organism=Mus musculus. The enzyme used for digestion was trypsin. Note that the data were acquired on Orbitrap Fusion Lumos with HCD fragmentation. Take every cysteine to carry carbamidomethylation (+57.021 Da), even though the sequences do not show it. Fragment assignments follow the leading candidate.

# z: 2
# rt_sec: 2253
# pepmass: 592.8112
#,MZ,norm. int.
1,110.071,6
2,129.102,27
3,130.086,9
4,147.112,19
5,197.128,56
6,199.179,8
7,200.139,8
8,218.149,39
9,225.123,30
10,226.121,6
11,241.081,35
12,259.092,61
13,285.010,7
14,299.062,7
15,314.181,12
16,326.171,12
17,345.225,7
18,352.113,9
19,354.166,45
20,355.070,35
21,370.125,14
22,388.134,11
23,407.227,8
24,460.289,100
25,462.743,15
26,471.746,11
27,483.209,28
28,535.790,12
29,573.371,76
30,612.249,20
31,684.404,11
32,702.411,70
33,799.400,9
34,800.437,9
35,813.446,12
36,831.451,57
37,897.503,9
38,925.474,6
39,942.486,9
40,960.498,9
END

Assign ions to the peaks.
147.11,y1 +K
218.15,y2 +A
460.29,y3 +K[GG]
573.37,y4 +I
702.41,y5 +E
831.45,y6 +E
960.50,y7 +E
225.12,b2 +[Gln->pyro-Glu]-QL
354.17,b3 +E
483.21,b4 +E
612.25,b5 +E
129.10,y1-H2O
130.09,y1-NH3
200.14,y2-H2O
684.40,y5-H2O
813.45,y6-H2O
407.23,y6-H2O++
942.49,y7-H2O
471.75,y7-H2O++
197.13,a2
326.17,a3
241.08,internal EE-H2O
259.09,internal EE
314.18,internal K[GG]A
370.13,internal EEE-H2O
388.13,internal EEE

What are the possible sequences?
[Gln->pyro-Glu]-QLEEEIK[GG]AK (0.99)

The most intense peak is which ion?
m/z 460.289 is identified as y3, representing the last 3 residues (KAK), charge 1+.

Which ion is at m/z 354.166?
The ion b3 gives the peak at m/z 354.166; it corresponds to the first 3 residues (QLE), charge 1+.